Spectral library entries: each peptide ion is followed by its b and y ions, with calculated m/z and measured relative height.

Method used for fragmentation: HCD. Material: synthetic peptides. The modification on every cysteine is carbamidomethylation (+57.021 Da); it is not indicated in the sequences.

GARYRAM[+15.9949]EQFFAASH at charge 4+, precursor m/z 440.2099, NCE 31
- 129.066,2 "b2"
- 156.077,70 "y1"
- 193.095,3 "y4++"
- 243.109,36 "y2"
- 266.629,2 "y5++"
- 314.146,25 "y3"
- 317.820,2 "b8+++"
- 338.188,1 "b6++"
- 385.183,61 "y4"
- 411.706,7 "b7++"
- 476.227,34 "b8++"
- 532.251,19 "y5"
- 540.256,100 "b9++"
- 613.790,51 "b10++"
- 679.320,3 "y6"
- 687.325,5 "b11++"

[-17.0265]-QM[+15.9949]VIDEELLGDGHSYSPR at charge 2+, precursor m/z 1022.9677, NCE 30
- 175.119,5 "y1"
- 259.075,28 "b2"
- 272.172,23 "y2"
- 358.143,72 "b3"
- 359.204,29 "y3"
- 471.227,61 "b4"
- 488.218,4 "y9++"
- 522.267,20 "y4"
- 544.760,4 "y10++"
- 586.254,32 "b5"
- 601.302,8 "y11++"
- 609.299,28 "y5"
- 665.823,5 "y12++"
- 715.297,24 "b6"
- 730.344,15 "y13++"
- 746.358,10 "y6"
- 762.338,1 "b14++"
- 787.858,12 "y14++"
- 803.379,43 "y7"
- 844.339,26 "b7"
- 893.934,4 "y16++"
- 918.406,13 "y8"
- 957.423,11 "b8"
- 975.428,100 "y9"
- 1070.507,3 "b9"
- 1088.512,49 "y10"
- 1201.596,26 "y11"
- 1330.639,14 "y12"
- 1436.636,2 "b13"
- 1459.681,10 "y13"
- 1523.668,2 "b14"
- 1574.708,20 "y14"
- 1686.732,1 "b15"
- 1687.792,4 "y15"
- 1773.764,1 "b16"

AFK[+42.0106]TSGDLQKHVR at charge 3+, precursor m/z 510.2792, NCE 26
- 175.119,2 "y1"
- 219.113,9 "b2"
- 274.187,1 "y2"
- 389.218,15 "b3"
- 390.746,6 "y6++"
- 411.246,5 "y3"
- 476.770,6 "y8++"
- 490.266,3 "b4"
- 520.286,24 "y9++"
- 539.341,3 "y4"
- 570.810,95 "y10++"
- 655.862,100 "y11++"
- 667.400,2 "y5"
- 729.397,5 "y12++"
- 749.346,1 "b7"
- 780.484,2 "y6"
- 952.532,1 "y8"
- 1039.564,2 "y9"

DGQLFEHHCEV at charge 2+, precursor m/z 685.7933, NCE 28
- 118.086,2 "y1"
- 173.056,16 "b2"
- 301.114,100 "b3"
- 407.159,16 "y3"
- 414.198,25 "b4"
- 479.198,4 "y7++"
- 535.740,22 "y8++"
- 544.218,41 "y4"
- 561.267,7 "b5"
- 562.733,25 "b9++"
- 599.769,9 "y9++"
- 627.254,81 "b10++"
- 628.280,44 "y10++"
- 681.277,30 "y5"
- 690.309,4 "b6"
- 810.320,29 "y6"
- 827.368,9 "b7"
- 957.388,76 "y7"
- 964.427,21 "b8"
- 1070.472,44 "y8"

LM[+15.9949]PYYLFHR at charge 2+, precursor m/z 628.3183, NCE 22
- 175.119,1 "y1"
- 261.127,43 "b2"
- 459.246,2 "y3"
- 498.259,46 "y7++"
- 521.243,1 "b4"
- 571.776,7 "y8++"
- 572.330,2 "y4"
- 684.306,1 "b5"
- 735.394,5 "y5"
- 898.457,2 "y6"
- 995.510,100 "y7"

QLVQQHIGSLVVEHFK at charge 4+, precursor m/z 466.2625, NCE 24
- 147.113,8 "y1"
- 242.150,6 "b2"
- 294.181,12 "y2"
- 330.179,29 "y5++"
- 341.218,2 "b3"
- 379.713,18 "y6++"
- 422.572,2 "y11+++"
- 431.240,18 "y3"
- 436.255,6 "y7++"
- 465.258,12 "y12+++"
- 496.270,12 "b9++"
- 507.944,29 "y13+++"
- 508.282,39 "y9++"
- 540.967,47 "y14+++"
- 552.812,14 "b10++"
- 560.283,41 "y4"
- 564.824,10 "y10++"
- 572.646,2 "b15+++"
- 633.354,12 "y11++"
- 659.351,100 "y5"
- 697.383,8 "y12++"
- 758.420,22 "y6"
- 761.412,8 "y13++"

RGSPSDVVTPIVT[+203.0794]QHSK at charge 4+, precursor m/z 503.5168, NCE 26
- 147.113,1 "y1"
- 214.130,1 "b2"
- 234.145,3 "y2"
- 243.127,1 "b5++"
- 300.640,3 "b6++"
- 301.162,10 "b3"
- 350.175,17 "b7++"
- 371.204,1 "y3"
- 399.709,10 "b8++"
- 405.219,1 "y9+++"
- 450.233,25 "b9++"
- 485.247,10 "b5"
- 499.262,1 "y4"
- 556.801,31 "y8++"
- 600.274,100 "b6"
- 607.325,18 "y9++"
- 656.859,5 "y10++"
- 699.342,76 "b7"
- 706.393,1 "y11++"
- 798.410,24 "b8"
- 899.458,11 "b9"
- 902.458,3 "y6"
- 1112.595,5 "y8"
- 1208.663,2 "b12"

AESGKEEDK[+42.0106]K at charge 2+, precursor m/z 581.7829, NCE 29
- 147.113,18 "y1"
- 201.087,17 "b2"
- 288.119,1 "b3"
- 317.218,100 "y2"
- 409.716,2 "y6++"
- 432.245,7 "y3"
- 438.227,2 "y7++"
- 473.235,4 "b5"
- 481.743,42 "y8++"
- 561.288,5 "y4"
- 602.278,2 "b6"
- 690.330,12 "y5"
- 731.321,1 "b7"
- 818.425,4 "y6"
- 846.348,26 "b8"
- 875.447,6 "y7"
- 962.479,22 "y8"
- 1016.453,8 "b9"

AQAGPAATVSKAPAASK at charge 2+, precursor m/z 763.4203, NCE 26
- 147.113,5 "y1"
- 200.103,21 "b2"
- 234.145,17 "y2"
- 271.140,12 "b3"
- 305.182,6 "y3"
- 328.162,11 "b4"
- 425.214,2 "b5"
- 473.272,33 "y5"
- 496.251,7 "b6"
- 544.309,18 "y6"
- 567.289,14 "b7"
- 599.843,44 "y13++"
- 628.354,61 "y14++"
- 646.852,4 "b15++"
- 663.872,100 "y15++"
- 668.336,6 "b8"
- 672.404,6 "y7"
- 690.367,4 "b16++"
- 727.902,7 "y16++"
- 759.436,23 "y8"
- 767.405,9 "b9"
- 854.437,5 "b10"
- 858.504,17 "y9"
- 959.552,39 "y10"
- 982.532,7 "b11"
- 1030.589,19 "y11"
- 1053.569,24 "b12"
- 1101.626,4 "y12"
- 1150.621,1 "b13"
- 1198.679,27 "y13"
- 1221.659,5 "b14"
- 1255.700,12 "y14"
- 1292.696,8 "b15"
- 1326.738,20 "y15"
- 1379.728,2 "b16"